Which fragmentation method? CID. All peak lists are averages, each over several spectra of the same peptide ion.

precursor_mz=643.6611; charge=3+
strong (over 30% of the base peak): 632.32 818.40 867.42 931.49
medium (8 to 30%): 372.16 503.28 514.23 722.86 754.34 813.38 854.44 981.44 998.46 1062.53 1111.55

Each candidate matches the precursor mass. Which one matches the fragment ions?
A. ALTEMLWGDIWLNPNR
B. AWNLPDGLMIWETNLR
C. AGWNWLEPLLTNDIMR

Candidate B: AWNLPDGLMIWETNLR.

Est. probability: 99%
Fragment matches:
372.16 b3
503.28 y4
514.23 internal PDGLM
632.32 y5
722.86 y12^2
754.34 b7
818.40 y6
867.42 b8
931.49 y7
981.44 b9-NH3
998.46 b9
1062.53 y8
1111.55 b10